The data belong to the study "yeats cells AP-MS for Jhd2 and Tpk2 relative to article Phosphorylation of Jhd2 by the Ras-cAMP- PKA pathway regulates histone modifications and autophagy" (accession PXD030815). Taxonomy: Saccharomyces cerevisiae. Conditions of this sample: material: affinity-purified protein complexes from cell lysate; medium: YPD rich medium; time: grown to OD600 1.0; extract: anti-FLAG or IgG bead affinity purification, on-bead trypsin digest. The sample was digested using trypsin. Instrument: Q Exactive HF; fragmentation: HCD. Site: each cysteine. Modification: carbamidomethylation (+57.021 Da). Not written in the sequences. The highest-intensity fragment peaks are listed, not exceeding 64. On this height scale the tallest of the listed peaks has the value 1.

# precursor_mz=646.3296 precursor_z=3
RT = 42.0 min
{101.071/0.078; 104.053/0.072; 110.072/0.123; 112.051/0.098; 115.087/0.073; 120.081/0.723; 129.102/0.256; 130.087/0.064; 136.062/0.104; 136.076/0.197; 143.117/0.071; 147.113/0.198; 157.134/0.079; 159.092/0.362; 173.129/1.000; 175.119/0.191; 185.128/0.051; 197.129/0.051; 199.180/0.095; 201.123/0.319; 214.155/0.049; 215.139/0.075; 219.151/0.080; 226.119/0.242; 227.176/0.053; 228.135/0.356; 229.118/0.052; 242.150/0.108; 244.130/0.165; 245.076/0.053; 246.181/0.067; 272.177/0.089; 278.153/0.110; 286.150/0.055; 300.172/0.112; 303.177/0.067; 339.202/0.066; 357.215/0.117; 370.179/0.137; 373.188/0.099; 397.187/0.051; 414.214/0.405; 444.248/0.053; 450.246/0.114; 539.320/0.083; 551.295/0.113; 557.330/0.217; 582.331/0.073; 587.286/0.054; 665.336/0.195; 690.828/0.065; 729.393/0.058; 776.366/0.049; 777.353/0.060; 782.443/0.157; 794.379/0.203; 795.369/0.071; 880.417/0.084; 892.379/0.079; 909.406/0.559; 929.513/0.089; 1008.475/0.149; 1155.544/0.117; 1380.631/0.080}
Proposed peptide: SIDKLPQFVDENTFQR 99%
Bonds covered: 12 of 15
Protein: 26S proteasome regulatory subunit RPN1 (RPN1, P38764)
Residues: 229-244
Interpreted peaks: 173.129 is a2, 120.081 is Imm-F, 909.406 is y7, 201.123 is b2, 226.119 is int PQ, 557.330 is b5, 794.379 is y6, 665.336 is y5, 175.119 is y1, 244.130 is int DK, 782.443 is b7, 1008.475 is y8, 1155.544 is y9, 357.215 is int IDK, 450.246 is y3, 551.295 is y4, 373.188 is int PQF, 929.513 is b8, 539.320 is b5-H2O, 892.379 is y7-NH3, 101.071 is Imm-Q, 303.177 is y2, 339.202 is int LPQ, 690.828 is y11²⁺, 777.353 is y6-NH3, 286.150 is y2-NH3, 587.286 is int PQFVD, 444.248 is b4, 245.076 is int DE, 229.118 is int ID, 776.366 is y6-H2O